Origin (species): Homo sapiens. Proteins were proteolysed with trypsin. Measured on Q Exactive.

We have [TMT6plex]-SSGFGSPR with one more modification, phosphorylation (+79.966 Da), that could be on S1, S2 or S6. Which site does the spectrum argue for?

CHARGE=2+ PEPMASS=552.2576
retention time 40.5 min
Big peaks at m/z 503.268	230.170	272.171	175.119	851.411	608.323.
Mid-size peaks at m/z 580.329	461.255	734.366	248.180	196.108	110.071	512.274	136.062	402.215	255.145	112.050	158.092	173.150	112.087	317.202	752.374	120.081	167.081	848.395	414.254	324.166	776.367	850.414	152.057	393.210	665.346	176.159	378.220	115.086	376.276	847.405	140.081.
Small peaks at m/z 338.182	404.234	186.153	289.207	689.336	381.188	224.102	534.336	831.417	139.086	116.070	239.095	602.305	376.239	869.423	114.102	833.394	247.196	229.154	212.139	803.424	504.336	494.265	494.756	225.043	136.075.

S6 is the site: [TMT6plex]-SSGFGS[Phospho]PR. Evidence: b3 at 461.255, b4 at 608.323 and b5 at 665.346. Fits S6. Does not fit S2. Judged by b1 at 317.202, b3 at 461.255 and b4 at 608.323, the fit is to S6 and not to S1.

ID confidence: 99%
What each peak is:
ion	m/z
immonium R-NH3	112.087
immonium F	120.081
y1-NH3	158.092
y1	175.119
tag ion	230.170
y2-NH3	255.145
y2	272.171
a1	289.207
b1	317.202
a2	376.239
b2	404.234
b3	461.255
parent-H3PO4++	503.268
a4	580.329
y6-H3PO4	602.305
b4	608.323
b5	665.346
y7-H3PO4	689.336
b6-H3PO4	734.366
b7-H3PO4	831.417